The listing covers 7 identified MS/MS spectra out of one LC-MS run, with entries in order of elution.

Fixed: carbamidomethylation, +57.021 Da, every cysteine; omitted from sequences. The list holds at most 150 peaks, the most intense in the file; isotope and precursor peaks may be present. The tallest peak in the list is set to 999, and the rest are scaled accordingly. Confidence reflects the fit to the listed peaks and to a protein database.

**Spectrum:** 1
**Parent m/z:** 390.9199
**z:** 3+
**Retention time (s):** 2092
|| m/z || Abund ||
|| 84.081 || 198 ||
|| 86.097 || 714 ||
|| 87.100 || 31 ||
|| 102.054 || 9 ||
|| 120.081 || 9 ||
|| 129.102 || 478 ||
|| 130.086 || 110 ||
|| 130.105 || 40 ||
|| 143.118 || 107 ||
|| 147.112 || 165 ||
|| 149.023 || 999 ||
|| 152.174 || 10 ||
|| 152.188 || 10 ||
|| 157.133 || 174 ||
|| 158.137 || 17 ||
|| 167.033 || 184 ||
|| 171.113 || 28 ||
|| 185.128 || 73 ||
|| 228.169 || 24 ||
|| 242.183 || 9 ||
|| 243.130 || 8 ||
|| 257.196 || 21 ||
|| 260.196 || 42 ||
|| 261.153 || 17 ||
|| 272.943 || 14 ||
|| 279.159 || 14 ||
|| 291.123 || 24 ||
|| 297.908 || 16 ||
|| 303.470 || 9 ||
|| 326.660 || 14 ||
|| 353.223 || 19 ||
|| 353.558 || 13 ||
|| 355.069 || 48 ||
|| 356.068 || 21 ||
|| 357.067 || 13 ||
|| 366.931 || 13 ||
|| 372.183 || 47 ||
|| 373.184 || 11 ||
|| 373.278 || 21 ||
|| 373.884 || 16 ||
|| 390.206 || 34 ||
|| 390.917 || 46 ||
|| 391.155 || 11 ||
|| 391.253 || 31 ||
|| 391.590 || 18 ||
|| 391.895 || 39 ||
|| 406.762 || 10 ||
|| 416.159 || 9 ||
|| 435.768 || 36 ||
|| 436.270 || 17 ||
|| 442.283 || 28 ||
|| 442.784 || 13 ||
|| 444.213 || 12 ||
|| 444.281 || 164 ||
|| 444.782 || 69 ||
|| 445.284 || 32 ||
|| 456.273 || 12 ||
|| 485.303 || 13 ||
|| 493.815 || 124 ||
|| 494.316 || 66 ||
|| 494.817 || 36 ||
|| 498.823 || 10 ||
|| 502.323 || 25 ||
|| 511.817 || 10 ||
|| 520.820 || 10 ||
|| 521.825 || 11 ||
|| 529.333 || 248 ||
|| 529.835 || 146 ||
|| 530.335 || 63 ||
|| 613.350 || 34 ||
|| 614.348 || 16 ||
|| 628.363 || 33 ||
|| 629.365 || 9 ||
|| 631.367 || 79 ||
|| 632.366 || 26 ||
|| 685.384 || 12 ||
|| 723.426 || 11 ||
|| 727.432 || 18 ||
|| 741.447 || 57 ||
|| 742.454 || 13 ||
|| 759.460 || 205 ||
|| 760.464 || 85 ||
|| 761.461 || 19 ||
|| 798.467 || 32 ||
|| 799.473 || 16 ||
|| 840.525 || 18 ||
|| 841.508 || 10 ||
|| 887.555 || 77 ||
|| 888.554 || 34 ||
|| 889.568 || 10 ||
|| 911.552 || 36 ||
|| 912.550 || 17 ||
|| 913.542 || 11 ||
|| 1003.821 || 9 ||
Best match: LAVKKEELLK [almost certain]
Source protein: Enoyl-CoA hydratase (BATR1942_02825, A0ABN3ZBH4)
Marked peaks: 84.081 [imm. K-NH3], 86.097 [imm. L/I], 87.100 [imm. L/I 13C], 102.054 [imm. E], 129.102 [y1-H2O], 130.086 [y1-NH3], 130.105 [y1-H2O 13C], 143.118 [int. AV-CO], 147.112 [y1], 157.133 [a2], 158.137 [a2 13C], 171.113 [int. AV], 185.128 [b2], 228.169 [int. VK], 242.183 [y2-H2O], 257.196 [int. KK], 260.196 [y2], 353.223 [y9^3], 353.558 [y9^3 13C], 373.278 [y3], 390.917 [precursor^3], 391.253 [precursor^3 13C], 391.590 [precursor^3 13C2], 435.768 [y7-NH3^2], 436.270 [y7-NH3^2 13C], 444.281 [y7^2], 444.782 [y7^2 13C], 445.284 [y7^2 13C2], 485.303 [int. VKKE], 493.815 [y8^2], 494.316 [y8^2 13C], 494.817 [y8^2 13C2], 502.323 [y4], 520.820 [y9-NH3^2], 529.333 [y9^2], 529.835 [y9^2 13C], 530.335 [y9^2 13C2], 613.350 [y5-H2O], 631.367 [y5], 632.366 [y5 13C], 741.447 [y6-H2O], 742.454 [y6-H2O 13C], 759.460 [y6], 760.464 [y6 13C], 761.461 [y6 13C2], 798.467 [b7], 799.473 [b7 13C], 887.555 [y7], 888.554 [y7 13C], 911.552 [b8], 912.550 [b8 13C]

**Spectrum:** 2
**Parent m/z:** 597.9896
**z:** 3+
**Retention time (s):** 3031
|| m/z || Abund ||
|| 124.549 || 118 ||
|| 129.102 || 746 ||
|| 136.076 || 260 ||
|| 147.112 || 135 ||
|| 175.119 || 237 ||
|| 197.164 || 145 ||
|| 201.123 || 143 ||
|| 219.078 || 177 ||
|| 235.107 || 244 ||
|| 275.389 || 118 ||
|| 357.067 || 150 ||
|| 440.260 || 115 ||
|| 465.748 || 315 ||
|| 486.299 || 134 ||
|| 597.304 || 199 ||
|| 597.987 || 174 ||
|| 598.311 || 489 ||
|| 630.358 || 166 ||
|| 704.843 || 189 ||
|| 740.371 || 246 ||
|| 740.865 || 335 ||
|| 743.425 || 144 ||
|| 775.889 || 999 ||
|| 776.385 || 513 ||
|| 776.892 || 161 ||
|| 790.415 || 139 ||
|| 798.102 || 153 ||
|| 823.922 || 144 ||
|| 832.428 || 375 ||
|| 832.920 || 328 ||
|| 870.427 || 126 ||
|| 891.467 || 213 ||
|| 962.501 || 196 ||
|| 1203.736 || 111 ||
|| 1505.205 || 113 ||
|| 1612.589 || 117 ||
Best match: KLAASLYDNGYRPPAR [highly likely]
Source protein: Enoyl-CoA hydratase/3-hydroxyacyl-CoA dehydrogenase (BATR1942_14340, A0ABM5M0Z0)
Marked peaks: 136.076 [imm. Y], 175.119 [y1], 201.123 [int. SL], 440.260 [y4], 465.748 [y8^2], 597.987 [precursor^3], 704.843 [y12^2], 740.371 [y13^2], 775.889 [y14^2], 776.385 [y14^2 13C], 776.892 [y14^2 13C2], 823.922 [y15-NH3^2], 832.428 [y15^2]

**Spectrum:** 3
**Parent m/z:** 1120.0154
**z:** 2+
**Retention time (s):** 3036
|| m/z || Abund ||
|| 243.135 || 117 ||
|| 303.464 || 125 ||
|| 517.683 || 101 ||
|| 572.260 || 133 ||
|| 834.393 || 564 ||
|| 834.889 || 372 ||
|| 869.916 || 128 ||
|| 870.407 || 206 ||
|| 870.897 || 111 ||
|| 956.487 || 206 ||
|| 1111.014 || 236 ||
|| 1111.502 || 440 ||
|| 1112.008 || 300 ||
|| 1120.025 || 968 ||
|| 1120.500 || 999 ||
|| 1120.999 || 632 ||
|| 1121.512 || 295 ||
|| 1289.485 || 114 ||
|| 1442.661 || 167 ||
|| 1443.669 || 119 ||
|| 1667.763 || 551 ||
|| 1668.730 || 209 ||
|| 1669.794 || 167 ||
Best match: ELEEAPQGGQEDYRQYQAK [highly likely]
Source protein: 30S ribosomal protein S1 (rpsA, A0ABN3ZBF6)
Marked peaks: 243.135 [b2], 572.260 [b5], 834.393 [y14^2], 834.889 [y14^2 13C], 869.916 [y15^2], 956.487 [y7], 1111.014 [precursor-H2O^2], 1111.502 [precursor-NH3^2], 1112.008 [precursor-NH3^2 13C], 1120.025 [precursor^2], 1442.661 [y12], 1443.669 [y12 13C], 1667.763 [y14]

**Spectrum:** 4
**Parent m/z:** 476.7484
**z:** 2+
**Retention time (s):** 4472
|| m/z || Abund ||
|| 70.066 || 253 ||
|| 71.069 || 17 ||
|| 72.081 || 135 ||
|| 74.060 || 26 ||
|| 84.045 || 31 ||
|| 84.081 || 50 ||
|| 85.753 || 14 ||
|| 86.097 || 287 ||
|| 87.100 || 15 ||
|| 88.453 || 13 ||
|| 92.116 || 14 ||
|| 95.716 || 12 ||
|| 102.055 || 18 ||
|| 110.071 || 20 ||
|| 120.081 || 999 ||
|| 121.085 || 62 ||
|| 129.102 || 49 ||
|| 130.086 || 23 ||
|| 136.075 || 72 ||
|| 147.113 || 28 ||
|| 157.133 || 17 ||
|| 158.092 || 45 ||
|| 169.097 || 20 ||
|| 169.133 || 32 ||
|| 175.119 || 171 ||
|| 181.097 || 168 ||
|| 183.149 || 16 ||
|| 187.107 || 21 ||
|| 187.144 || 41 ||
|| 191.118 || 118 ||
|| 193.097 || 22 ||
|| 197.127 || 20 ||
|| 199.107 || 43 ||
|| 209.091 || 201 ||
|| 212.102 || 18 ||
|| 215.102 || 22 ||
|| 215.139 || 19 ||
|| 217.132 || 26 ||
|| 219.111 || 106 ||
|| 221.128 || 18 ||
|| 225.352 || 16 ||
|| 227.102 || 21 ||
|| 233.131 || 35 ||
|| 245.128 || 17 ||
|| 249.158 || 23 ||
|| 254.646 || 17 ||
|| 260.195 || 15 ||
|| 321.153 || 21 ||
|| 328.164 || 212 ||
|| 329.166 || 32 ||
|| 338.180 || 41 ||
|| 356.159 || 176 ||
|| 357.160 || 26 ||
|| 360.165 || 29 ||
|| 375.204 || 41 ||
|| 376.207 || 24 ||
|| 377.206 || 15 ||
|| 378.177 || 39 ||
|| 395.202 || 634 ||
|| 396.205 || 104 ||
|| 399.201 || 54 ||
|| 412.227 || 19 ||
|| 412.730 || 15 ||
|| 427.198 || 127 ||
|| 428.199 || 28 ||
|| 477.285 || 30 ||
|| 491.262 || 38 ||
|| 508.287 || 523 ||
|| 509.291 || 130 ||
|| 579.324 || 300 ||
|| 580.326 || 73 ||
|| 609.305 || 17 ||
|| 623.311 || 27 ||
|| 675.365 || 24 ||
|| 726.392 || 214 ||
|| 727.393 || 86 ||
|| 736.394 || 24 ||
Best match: EPFALGYR [almost certain]
Source protein: NADH-dependent flavin oxidoreductase (BATR1942_10410, A0ABN3ZAP5)
Marked peaks: 70.066 [imm. P], 71.069 [imm. P 13C], 84.045 [imm. E-H2O], 86.097 [imm. L/I], 87.100 [imm. L/I 13C], 102.055 [a1], 120.081 [imm. F], 121.085 [imm. F 13C], 136.075 [imm. Y], 158.092 [y1-NH3], 175.119 [y1], 191.118 [int. FA-CO], 199.107 [a2], 209.091 [b2-H2O], 217.132 [int. PF-CO], 219.111 [int. FA], 227.102 [b2], 245.128 [int. PF], 254.646 [y4^2], 321.153 [y2-NH3], 338.180 [y2], 356.159 [b3-H2O], 357.160 [b3-H2O 13C], 378.177 [y3-NH3], 395.202 [y3], 396.205 [y3 13C], 412.227 [y7^2], 412.730 [y7^2 13C], 427.198 [b4-H2O], 428.199 [b4-H2O 13C], 491.262 [y4-NH3], 508.287 [y4], 509.291 [y4 13C], 579.324 [y5], 580.326 [y5 13C], 726.392 [y6], 727.393 [y6 13C]

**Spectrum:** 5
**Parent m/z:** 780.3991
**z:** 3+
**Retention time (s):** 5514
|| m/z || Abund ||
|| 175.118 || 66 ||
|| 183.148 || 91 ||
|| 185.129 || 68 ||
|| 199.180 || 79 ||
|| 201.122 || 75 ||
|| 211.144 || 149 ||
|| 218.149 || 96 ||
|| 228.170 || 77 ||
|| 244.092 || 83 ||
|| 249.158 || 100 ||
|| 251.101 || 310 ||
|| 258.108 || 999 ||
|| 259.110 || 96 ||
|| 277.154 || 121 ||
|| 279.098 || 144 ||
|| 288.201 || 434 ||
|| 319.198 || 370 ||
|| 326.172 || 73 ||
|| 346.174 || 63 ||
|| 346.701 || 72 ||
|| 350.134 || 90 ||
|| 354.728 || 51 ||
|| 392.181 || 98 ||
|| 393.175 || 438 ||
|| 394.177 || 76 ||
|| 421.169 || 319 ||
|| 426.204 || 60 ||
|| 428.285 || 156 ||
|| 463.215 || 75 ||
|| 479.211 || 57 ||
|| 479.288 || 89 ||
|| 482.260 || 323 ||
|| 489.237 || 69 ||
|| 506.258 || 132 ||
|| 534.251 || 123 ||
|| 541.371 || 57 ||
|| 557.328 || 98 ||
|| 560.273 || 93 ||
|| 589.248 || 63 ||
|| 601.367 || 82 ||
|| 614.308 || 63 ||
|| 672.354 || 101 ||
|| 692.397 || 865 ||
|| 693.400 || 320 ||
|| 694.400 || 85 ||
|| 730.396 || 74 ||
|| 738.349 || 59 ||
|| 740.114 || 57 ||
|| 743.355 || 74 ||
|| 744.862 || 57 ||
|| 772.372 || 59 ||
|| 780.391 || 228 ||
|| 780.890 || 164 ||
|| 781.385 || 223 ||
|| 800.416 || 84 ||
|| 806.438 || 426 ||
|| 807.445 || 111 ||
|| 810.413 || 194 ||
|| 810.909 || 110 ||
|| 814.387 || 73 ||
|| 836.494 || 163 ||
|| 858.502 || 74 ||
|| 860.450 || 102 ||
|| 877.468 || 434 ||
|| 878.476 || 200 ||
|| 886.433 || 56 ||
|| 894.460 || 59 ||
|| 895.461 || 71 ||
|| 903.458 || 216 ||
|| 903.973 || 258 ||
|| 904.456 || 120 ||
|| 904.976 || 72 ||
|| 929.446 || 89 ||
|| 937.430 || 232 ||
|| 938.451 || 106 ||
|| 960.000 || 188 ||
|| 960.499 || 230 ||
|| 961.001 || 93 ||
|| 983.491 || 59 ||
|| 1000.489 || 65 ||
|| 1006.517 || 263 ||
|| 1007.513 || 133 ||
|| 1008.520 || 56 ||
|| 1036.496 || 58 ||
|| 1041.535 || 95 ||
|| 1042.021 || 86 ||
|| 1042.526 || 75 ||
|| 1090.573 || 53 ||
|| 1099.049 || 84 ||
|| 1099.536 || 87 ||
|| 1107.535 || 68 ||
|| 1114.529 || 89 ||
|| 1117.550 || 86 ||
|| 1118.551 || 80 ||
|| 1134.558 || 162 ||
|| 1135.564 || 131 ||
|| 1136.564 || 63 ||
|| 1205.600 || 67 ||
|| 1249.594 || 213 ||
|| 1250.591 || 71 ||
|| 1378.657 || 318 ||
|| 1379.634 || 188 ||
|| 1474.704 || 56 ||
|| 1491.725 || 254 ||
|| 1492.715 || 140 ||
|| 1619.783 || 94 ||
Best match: AADYISVKIEDQEANPLYTAK [almost certain]
Source protein: Phenylalanine--tRNA ligase beta subunit (pheT, A0ABM5LZQ7)
Marked peaks: 183.148 [int. PL-CO], 201.122 [y2-NH3], 211.144 [int. PL], 218.149 [y2], 228.170 [int. VK], 244.092 [int. DQ], 249.158 [int. YI-CO], 251.101 [int. DY-CO], 258.108 [b3], 259.110 [b3 13C], 277.154 [int. YI], 279.098 [int. DY], 319.198 [y3], 346.701 [y6^2], 350.134 [int. ADY], 392.181 [int. DYI], 393.175 [a4], 394.177 [a4 13C], 421.169 [b4], 428.285 [int. ISVK], 463.215 [int. ADYI], 479.211 [int. DYIS], 482.260 [y4], 506.258 [a5], 534.251 [b5], 692.397 [y6], 693.400 [y6 13C], 694.400 [y6 13C2], 780.391 [precursor^3], 806.438 [y7], 807.445 [y7 13C], 810.413 [y14^2], 810.909 [y14^2 13C], 860.450 [y8-NH3], 877.468 [y8], 878.476 [y8 13C], 894.460 [y16-H2O^2], 903.458 [y16^2], 929.446 [b17^2], 960.000 [y17^2], 960.499 [y17^2 13C], 961.001 [y17^2 13C2], 1006.517 [y9], 1007.513 [y9 13C], 1008.520 [y9 13C2], 1041.535 [y18^2], 1090.573 [b10], 1099.049 [y19^2], 1117.550 [y10-NH3], 1118.551 [y10-NH3 13C], 1134.558 [y10], 1135.564 [y10 13C], 1136.564 [y10 13C2], 1205.600 [b11], 1249.594 [y11], 1250.591 [y11 13C], 1378.657 [y12], 1474.704 [y13-NH3], 1491.725 [y13]

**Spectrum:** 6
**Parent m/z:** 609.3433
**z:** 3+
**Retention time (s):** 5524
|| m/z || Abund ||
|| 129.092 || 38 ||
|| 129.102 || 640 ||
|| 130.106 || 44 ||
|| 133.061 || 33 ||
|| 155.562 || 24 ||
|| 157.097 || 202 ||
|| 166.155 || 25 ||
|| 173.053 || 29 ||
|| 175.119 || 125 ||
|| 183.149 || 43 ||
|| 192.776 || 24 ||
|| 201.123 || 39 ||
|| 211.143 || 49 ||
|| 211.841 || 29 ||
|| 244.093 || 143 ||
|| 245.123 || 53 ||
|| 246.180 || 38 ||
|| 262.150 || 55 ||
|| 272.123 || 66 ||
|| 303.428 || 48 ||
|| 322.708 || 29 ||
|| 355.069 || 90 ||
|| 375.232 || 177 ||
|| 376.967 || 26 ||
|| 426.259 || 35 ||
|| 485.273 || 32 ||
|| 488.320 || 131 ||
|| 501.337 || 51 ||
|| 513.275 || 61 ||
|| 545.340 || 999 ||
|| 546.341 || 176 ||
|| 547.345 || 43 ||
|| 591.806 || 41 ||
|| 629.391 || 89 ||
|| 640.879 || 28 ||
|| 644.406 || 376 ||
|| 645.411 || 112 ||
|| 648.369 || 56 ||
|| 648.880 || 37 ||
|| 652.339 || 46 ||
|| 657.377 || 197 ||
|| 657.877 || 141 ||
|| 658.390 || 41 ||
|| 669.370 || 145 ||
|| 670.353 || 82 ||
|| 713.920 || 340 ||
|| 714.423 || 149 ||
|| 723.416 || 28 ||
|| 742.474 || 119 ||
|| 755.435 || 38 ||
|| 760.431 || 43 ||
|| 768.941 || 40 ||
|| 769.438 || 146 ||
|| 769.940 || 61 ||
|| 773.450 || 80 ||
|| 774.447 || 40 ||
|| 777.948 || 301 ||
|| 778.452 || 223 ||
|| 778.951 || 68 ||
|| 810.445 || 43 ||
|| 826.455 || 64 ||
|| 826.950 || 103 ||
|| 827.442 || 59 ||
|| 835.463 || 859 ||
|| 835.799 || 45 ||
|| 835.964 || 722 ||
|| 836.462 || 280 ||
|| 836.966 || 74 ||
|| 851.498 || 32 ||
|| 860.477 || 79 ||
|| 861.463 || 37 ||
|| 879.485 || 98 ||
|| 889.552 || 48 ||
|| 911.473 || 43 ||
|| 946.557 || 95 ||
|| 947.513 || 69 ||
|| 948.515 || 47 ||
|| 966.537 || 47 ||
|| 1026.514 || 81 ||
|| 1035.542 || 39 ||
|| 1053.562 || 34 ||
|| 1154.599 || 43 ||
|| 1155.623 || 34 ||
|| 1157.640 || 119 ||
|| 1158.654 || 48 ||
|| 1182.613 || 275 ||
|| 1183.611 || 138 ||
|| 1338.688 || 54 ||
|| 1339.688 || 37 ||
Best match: GVDQIRPLSSEVGILSR [almost certain]
Source protein: Polyribonucleotide nucleotidyltransferase (pnp, A0ABM5LWP3)
Marked peaks: 129.102 [a2], 130.106 [a2 13C], 157.097 [b2], 175.119 [y1], 183.149 [int. PL-CO], 201.123 [int. LS], 211.143 [int. PL], 244.093 [int. DQ], 245.123 [y2-NH3], 262.150 [y2], 272.123 [b3], 322.708 [y6^2], 375.232 [y3], 488.320 [y4], 513.275 [int. DQIR], 545.340 [y5], 546.341 [y5 13C], 547.345 [y5 13C2], 591.806 [b11^2], 644.406 [y6], 645.411 [y6 13C], 648.369 [y12-H2O^2], 652.339 [b6-NH3], 657.377 [y12^2], 657.877 [y12^2 13C], 669.370 [b6], 713.920 [y13^2], 714.423 [y13^2 13C], 755.435 [y7-H2O], 768.941 [y14-H2O^2], 769.438 [y14-NH3^2], 769.940 [y14-NH3^2 13C], 773.450 [y7], 774.447 [y7 13C], 777.948 [y14^2], 778.452 [y14^2 13C], 778.951 [y14^2 13C2], 826.455 [b16^2], 826.950 [y15-NH3^2], 835.463 [y15^2], 835.964 [y15^2 13C], 836.462 [y15^2 13C2], 836.966 [y15^2 13C3], 860.477 [y8], 947.513 [y9], 948.515 [y9 13C], 966.537 [b9], 1035.542 [b10-H2O], 1053.562 [b10], 1157.640 [y11], 1182.613 [b11], 1183.611 [b11 13C], 1338.688 [b13], 1339.688 [b13 13C]

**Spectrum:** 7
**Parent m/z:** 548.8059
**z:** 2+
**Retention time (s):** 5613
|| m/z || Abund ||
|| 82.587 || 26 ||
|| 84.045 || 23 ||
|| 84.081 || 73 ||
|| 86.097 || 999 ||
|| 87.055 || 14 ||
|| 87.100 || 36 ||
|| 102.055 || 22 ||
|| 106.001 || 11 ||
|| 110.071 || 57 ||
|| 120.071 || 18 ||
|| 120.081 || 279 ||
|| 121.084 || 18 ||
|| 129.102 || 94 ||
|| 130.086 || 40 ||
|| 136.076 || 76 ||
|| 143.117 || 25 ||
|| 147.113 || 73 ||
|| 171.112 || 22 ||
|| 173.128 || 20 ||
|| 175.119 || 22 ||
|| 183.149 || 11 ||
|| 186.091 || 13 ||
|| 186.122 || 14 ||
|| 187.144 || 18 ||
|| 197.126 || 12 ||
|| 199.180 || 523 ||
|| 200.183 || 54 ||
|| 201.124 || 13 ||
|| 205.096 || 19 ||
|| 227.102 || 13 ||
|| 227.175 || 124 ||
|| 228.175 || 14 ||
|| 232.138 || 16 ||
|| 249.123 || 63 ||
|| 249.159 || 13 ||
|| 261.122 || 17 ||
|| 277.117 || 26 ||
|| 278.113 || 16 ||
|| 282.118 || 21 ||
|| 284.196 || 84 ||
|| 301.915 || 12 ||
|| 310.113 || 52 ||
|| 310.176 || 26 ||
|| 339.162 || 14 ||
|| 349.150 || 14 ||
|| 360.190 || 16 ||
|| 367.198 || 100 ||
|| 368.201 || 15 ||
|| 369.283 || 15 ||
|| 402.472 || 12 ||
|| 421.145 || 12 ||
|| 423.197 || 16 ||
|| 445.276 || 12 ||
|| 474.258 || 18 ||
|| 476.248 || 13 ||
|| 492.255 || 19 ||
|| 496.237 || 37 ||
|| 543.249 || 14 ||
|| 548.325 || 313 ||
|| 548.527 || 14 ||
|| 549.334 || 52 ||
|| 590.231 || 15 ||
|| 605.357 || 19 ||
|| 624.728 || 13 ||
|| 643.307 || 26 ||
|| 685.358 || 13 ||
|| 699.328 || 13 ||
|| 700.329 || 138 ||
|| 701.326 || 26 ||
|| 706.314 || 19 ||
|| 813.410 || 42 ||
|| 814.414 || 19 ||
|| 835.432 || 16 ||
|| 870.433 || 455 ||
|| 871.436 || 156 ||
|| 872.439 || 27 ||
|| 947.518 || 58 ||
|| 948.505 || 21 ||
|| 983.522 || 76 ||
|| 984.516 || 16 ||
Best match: IIGLGFEGYK [almost certain]
Source protein: 3-dehydroquinate dehydratase (aroQ, A0ABM5LYN1)
Marked peaks: 84.045 [imm. E-H2O], 84.081 [imm. K-NH3], 86.097 [imm. L/I], 87.100 [imm. L/I 13C], 102.055 [imm. E], 120.081 [imm. F], 121.084 [imm. F 13C], 129.102 [y1-H2O], 130.086 [y1-NH3], 136.076 [imm. Y], 143.117 [int. IG-CO], 147.113 [y1], 171.112 [int. IG], 199.180 [a2], 200.183 [a2 13C], 205.096 [int. GF], 227.175 [b2], 249.123 [int. FE-CO], 277.117 [int. FE], 284.196 [b3], 310.176 [y2], 367.198 [y3], 368.201 [y3 13C], 492.255 [y9^2], 496.237 [y4], 643.307 [y5], 700.329 [y6], 701.326 [y6 13C], 813.410 [y7], 814.414 [y7 13C], 870.433 [y8], 871.436 [y8 13C], 872.439 [y8 13C2], 983.522 [y9]

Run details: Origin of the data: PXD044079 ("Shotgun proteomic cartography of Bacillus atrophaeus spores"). Sample species: Bacillus atrophaeus ATCC 9372. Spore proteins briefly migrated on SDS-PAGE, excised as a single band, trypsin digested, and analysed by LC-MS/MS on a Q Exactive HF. The sample: strain: ATCC 9372; material: spores; extract: SDS-PAGE single band, trypsin digest. Peptides were produced with trypsin as the protease. The data come from Q Exactive HF.